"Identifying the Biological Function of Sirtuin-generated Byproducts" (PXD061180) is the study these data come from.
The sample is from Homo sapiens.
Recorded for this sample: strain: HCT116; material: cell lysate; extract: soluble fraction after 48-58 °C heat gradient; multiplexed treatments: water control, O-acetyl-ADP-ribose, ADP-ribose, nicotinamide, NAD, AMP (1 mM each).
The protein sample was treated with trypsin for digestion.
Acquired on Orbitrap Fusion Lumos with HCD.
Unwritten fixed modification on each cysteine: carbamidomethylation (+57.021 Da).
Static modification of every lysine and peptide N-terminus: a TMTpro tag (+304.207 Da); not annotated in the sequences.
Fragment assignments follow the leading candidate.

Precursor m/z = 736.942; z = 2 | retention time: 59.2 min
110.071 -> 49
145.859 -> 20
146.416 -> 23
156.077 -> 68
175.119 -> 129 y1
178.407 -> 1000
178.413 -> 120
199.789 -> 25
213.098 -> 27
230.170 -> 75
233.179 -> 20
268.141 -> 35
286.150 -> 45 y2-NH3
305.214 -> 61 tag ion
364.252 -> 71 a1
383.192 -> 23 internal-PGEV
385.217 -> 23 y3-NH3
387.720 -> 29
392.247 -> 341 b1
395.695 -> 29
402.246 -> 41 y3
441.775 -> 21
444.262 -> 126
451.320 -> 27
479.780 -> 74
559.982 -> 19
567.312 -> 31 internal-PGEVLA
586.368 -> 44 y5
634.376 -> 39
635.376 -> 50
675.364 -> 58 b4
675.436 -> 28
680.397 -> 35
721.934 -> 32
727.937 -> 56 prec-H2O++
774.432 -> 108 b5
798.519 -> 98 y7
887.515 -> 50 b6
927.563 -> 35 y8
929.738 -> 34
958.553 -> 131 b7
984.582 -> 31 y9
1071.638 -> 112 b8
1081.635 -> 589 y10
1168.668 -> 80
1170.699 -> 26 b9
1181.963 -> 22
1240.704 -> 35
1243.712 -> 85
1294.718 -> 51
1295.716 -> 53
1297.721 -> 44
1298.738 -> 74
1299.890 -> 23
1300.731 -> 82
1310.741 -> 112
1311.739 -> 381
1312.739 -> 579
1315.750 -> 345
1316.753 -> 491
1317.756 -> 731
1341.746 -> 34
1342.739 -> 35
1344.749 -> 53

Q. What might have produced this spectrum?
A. {"SPGEVLALVQR": "firm"}

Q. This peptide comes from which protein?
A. HAUS augmin-like complex subunit 5 (HAUS5, O94927), residues 417 to 427.

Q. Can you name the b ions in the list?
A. b1, b4, b5, b6, b7, b8 and b9.

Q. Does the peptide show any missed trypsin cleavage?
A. No, none.